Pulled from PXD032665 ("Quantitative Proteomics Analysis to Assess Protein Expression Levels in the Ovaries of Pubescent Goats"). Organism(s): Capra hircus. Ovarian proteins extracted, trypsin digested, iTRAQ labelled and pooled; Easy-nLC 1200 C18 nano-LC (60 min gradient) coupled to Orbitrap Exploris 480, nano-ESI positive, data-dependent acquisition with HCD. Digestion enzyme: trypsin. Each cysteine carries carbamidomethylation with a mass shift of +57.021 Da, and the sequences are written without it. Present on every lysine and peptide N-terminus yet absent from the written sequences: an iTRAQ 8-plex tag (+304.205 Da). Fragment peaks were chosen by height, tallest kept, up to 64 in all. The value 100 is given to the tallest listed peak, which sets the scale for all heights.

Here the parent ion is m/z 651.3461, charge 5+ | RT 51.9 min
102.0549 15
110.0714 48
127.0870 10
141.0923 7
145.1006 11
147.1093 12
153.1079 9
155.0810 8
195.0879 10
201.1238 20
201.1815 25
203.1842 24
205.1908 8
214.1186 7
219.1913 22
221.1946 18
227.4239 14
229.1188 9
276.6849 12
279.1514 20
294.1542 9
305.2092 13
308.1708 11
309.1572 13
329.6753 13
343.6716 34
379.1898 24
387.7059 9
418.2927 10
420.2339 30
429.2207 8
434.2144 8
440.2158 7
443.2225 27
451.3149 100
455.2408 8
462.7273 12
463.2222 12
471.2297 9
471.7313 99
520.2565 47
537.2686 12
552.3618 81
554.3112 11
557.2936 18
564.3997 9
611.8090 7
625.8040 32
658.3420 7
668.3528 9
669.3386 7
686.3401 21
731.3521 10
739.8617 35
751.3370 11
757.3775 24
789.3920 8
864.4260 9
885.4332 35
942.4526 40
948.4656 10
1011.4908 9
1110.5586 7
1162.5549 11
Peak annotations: y1 at 451.3149, y2 at 552.3618, y2^2 at 276.6849, b1 at 420.2339, b2 at 557.2936, b2^2 at 279.1514, b3 at 686.3401, b3^2 at 343.6716, b4 at 757.3775, b4^2 at 379.1898, b5 at 885.4332, b5^2 at 443.2225, b6 at 942.4526, b6^2 at 471.7313, b7^2 at 520.2565, b9^2 at 625.8040, b11^2 at 739.8617, b12^2 at 789.3920, b5-18^2 at 434.2144, b6-18^2 at 462.7273, b6-17^2 at 463.2222, b11-17^2 at 731.3521, a3 at 658.3420, internal GP-28 at 127.0870, internal GP at 155.0810, internal GH at 195.0879, internal LD-28 at 201.1238, internal VN at 214.1186, internal LD at 229.1188, internal GHV at 294.1542, internal LGH at 308.1708, internal FLGH at 455.2408, imm. E at 102.0549, imm. H at 110.0714, whole tag at 305.2092
Putative IDs:
- DHEAQGPPNLDVFLGHVNVEDITK - 0.99
Formula: C130[13C]14H226N38[15N]2O45 | Calculated monoisotopic mass: 3251.7036 Da | Precursor error: -2.9 ppm | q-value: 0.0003 | Measured neutral mass: 3251.694 Da | Stretches of unproven order: P8-N9, L10-D11, F13-I22